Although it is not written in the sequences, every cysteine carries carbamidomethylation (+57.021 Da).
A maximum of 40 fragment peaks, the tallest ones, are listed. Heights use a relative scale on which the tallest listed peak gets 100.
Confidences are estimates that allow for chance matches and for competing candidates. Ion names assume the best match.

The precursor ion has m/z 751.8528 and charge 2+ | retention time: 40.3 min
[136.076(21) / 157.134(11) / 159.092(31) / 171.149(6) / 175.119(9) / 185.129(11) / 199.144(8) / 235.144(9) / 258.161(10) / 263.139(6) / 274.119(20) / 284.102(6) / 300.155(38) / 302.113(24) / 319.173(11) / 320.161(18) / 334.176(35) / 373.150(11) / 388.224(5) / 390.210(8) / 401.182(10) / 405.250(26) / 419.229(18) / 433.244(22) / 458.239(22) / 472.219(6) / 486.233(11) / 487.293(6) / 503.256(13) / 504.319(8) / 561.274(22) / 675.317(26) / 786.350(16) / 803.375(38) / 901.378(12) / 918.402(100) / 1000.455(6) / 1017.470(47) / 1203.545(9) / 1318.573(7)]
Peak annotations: 175.119 y1, 319.173 y3, 390.210 y4, 561.274 y6, 675.317 y7, 803.375 y8, 918.402 y9, 1017.470 y10, 1203.545 y11, 1318.573 y12, 185.129 b2, 300.155 b3, 486.233 b4, 786.350 y8-NH3, 901.378 y9-NH3, 157.134 a2, 458.239 a4, 274.119 int DW-CO, 302.113 int DW, 373.150 int ADW, 401.182 int DWV, 472.219 int ADWV, 159.092 imm W
ID: LADWVDQNGNAGSR
Match confidence: confident
Modified residues: none; Formula: C62H95N21O23; Monoisotopic mass: 1501.6910 Da; Error: +0.1 ppm; Matched intensity: 69%; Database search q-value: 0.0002; Source protein: Mycolipanoate synthase (msl3, A0A089QRB9); Position in protein: 468-481; Measured neutral mass: 1501.691 Da

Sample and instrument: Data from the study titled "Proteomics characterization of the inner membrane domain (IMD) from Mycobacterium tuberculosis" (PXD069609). In terms of species, the sample is from Mycobacterium tuberculosis TBR27. The sample: material: inner membrane domain fraction; medium: Middlebrook 7H9 with OADC. Digestion of the proteins employed trypsin. Run on Q Exactive.